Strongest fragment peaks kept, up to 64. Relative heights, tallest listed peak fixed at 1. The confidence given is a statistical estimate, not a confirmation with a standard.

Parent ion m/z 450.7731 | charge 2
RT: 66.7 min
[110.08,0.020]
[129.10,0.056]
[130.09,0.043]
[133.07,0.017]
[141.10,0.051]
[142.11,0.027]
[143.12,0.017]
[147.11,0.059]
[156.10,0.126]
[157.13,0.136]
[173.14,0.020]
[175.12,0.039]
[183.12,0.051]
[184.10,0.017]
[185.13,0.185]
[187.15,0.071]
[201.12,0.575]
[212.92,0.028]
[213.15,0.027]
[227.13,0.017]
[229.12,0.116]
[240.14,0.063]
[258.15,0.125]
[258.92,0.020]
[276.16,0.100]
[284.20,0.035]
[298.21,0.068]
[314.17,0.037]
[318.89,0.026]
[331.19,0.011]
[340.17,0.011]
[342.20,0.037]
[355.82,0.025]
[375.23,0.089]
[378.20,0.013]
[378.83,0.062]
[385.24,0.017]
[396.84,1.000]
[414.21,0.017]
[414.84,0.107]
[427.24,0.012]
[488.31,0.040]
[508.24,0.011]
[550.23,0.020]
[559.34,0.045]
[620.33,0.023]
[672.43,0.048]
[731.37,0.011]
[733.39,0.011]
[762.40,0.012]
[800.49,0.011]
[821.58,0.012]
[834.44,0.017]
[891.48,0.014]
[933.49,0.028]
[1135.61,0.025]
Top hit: DILAIVEK 99%
Calculated mass: 899.5328 Da; Precursor mass error: -1.3 ppm; Cleavages seen: 6 of 7; Source protein: Co-chaperonin GroES (groES, Q8NSS1); Location: 92-99; Precursor neutral mass: 899.532 Da; Order not shown by the fragments: D1-I2
Fragment ions:
y1: 147.11
y2: 276.16
y3: 375.23
y4: 488.31
y5: 559.34
y6: 672.43
b2: 229.12
b3: 342.20
y1-NH3: 130.09
y2-H2O: 258.15
a2: 201.12
AIV internal: 284.20
ILA internal: 298.21

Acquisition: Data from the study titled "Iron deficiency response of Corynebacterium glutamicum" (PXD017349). Organism of origin: Corynebacterium glutamicum ATCC 13032. Conditions of this sample: strain: ATCC 13032; genotype: wild type; material: cells; medium: glucose minimal medium; time: late exponential phase; treatment: regular iron; dose: 36 µM iron. enzyme=trypsin. Acquisition was done on TripleTOF 6600.